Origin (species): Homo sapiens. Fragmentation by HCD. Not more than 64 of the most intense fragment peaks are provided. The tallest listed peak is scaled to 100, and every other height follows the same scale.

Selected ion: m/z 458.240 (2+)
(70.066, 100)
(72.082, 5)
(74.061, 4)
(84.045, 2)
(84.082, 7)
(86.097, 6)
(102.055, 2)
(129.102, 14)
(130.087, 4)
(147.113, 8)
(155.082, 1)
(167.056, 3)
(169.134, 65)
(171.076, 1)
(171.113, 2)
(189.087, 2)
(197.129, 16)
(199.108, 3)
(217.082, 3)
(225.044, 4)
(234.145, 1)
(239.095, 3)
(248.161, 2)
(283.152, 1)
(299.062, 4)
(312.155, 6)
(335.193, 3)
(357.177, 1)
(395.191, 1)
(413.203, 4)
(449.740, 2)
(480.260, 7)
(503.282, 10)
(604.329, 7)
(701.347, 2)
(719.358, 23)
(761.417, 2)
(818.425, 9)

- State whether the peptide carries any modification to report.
  No, nothing to report.

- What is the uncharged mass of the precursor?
  914.465 Da, i.e. (m/z − 1.00728) × 2.

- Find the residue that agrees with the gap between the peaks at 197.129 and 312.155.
  gap=115.026; residue=aspartate (D); residue mass=115.027

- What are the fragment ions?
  [(70.066, "imm. P"), (169.134, "a2"), (719.358, "y7"), (197.129, "b2"), (129.102, "y1-H2O"), (503.282, "y5"), (818.425, "y8"), (147.113, "y1"), (604.329, "y6"), (84.082, "imm. K-NH3"), (312.155, "b3"), (72.082, "imm. V"), (74.061, "imm. T"), (130.087, "y1-NH3"), (413.203, "b4"), (335.193, "y3"), (217.082, "DT internal"), (199.108, "TP internal"), (189.087, "ST internal"), (248.161, "y2"), (701.347, "y7-H2O"), (171.113, "TP-CO internal"), (357.177, "TPAS internal"), (395.191, "b4-H2O"), (171.076, "ST-H2O internal")]

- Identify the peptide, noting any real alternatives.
  PVDTPASTK
ID confidence: 0.90

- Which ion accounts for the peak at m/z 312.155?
  Ion: b3. m/z: 312.155. Corresponds to the first 3 residues (PVD), charge 1+.

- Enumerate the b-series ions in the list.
  b2, b3 and b4.

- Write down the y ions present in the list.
  y1, y2, y3, y5, y6, y7 and y8.